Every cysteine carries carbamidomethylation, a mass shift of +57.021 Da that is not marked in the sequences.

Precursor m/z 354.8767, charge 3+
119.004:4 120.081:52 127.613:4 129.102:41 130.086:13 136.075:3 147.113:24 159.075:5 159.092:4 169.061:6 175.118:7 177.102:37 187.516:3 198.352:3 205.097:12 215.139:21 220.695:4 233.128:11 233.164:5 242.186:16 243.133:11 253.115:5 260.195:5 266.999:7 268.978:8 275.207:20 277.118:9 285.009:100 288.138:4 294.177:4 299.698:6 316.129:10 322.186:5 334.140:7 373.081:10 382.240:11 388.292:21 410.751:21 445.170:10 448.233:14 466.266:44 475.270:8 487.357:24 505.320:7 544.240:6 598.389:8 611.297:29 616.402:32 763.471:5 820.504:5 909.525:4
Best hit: IEGFEVLKK
Match confidence: high, 99%
Monoisotopic mass: 1061.6121 Da; Mass error: -3.6 ppm; Matched intensity: 61%; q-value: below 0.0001; Source protein: Protein phosphatase 1 regulatory subunit 7 (Ppp1r7, A0A8C2LDW2); Measured neutral mass: 1061.608 Da; Order not shown by the fragments: none
Assignments: y1 = 147.11, y2 = 275.21, y3 = 388.29, y4 = 487.36, y5 = 616.40, y6 = 763.47, y6^2+ = 382.24, y7^2+ = 410.75, y8^2+ = 475.27, b2 = 243.13, y1-H2O = 129.10, y1-NH3 = 130.09, y5-H2O = 598.39, y5-H2O^2+ = 299.70, y8-H2O^2+ = 466.27, a2 = 215.14, internal GF-CO = 177.10, internal GF = 205.10, internal LK = 242.19, internal FE = 277.12, internal EGF-H2O = 316.13, internal EGF = 334.14, immonium F = 120.08

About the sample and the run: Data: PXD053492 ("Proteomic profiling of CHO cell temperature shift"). Sampled organism(s): Cricetulus griseus. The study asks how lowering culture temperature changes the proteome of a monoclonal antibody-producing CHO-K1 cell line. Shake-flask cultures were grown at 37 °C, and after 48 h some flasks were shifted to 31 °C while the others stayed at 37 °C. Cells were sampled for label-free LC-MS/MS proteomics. Conditions of this sample: strain: CHO-K1 (monoclonal antibody producing); material: cells; medium: SFM-II; treatment: 37 °C (no shift). Enzyme used for proteolysis: trypsin. Fragmentation was carried out by HCD, with Orbitrap Eclipse as the instrument.